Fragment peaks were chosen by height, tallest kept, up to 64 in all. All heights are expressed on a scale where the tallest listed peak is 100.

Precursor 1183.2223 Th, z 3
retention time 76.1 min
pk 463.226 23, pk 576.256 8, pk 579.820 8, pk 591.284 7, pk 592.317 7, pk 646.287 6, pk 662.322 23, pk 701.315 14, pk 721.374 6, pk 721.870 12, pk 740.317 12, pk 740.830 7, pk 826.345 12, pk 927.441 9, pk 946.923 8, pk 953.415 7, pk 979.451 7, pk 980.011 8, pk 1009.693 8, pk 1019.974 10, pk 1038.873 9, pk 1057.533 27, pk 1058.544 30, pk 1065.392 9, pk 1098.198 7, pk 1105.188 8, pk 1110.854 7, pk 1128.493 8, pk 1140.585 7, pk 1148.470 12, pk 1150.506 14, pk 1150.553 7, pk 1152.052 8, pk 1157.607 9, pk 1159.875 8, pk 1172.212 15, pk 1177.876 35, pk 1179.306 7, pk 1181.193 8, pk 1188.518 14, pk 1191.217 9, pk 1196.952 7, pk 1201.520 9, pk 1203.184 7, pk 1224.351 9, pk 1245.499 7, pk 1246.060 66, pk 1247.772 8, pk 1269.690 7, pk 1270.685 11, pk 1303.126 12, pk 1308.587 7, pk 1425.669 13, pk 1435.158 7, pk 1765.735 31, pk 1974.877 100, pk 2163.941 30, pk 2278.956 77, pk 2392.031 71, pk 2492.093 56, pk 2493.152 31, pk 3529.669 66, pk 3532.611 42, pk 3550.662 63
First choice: AIGQSNEMLIVIDGMPINN[Deamidated]GNNTNDGTTAQSSGGR
Probability: 65%
Close rivals: AIGQSNEMLIVIDGMPINNGN[Deamidated]NTNDGTTAQSSGGR 10%; AIGQSNEMLIVIDGMPINNGNN[Deamidated]TNDGTTAQSSGGR 5%
From protein: SusC-like TonB-dependent receptor (Fjoh_0403, A5FMY7)
Position in protein: 172-206
Identified fragments (top candidate):
pk 463.226 23 y5+, pk 576.256 8 ?, pk 579.820 8 ?, pk 591.284 7 y6+, pk 592.317 7 ?, pk 646.287 6 ?, pk 662.322 23 y7+, pk 701.315 14 ?, pk 721.374 6 ?, pk 721.870 12 ?, pk 740.317 12 y15++, pk 740.830 7 ?, pk 826.345 12 y17++, pk 927.441 9 ?, pk 946.923 8 ?, pk 953.415 7 ?, pk 979.451 7 ?, pk 980.011 8 ?, pk 1009.693 8 ?, pk 1019.974 10 ?, pk 1038.873 9 ?, pk 1057.533 27 b10+, pk 1058.544 30 b10+ M+1, pk 1065.392 9 ?, pk 1098.198 7 ?, pk 1105.188 8 ?, pk 1110.854 7 ?, pk 1128.493 8 ?, pk 1140.585 7 ?, pk 1148.470 12 ?, pk 1150.506 14 y12+, pk 1150.553 7 ?, pk 1152.052 8 ?, pk 1157.607 9 ?, pk 1159.875 8 ?, pk 1172.212 15 ?, pk 1177.876 35 ?, pk 1179.306 7 ?, pk 1181.193 8 ?, pk 1188.518 14 ?, pk 1191.217 9 ?, pk 1196.952 7 ?, pk 1201.520 9 ?, pk 1203.184 7 ?, pk 1224.351 9 ?, pk 1245.499 7 ?, pk 1246.060 66 y25++, pk 1247.772 8 ?, pk 1269.690 7 b12+, pk 1270.685 11 ?, pk 1303.126 12 ?, pk 1308.587 7 ?, pk 1425.669 13 ?, pk 1435.158 7 ?, pk 1765.735 31 y18+, pk 1974.877 100 ?, pk 2163.941 30 y22+, pk 2278.956 77 y23+, pk 2392.031 71 y24+, pk 2492.093 56 ?, pk 2493.152 31 ?, pk 3529.669 66 ?, pk 3532.611 42 ?, pk 3550.662 63 ?

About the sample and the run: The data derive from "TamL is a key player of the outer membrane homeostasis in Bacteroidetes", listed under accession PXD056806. Origin (species): Flavobacterium johnsoniae. Experimental condition: medium: CYE medium. The protease here was trypsin. What were the spectra measured on? timsTOF Pro.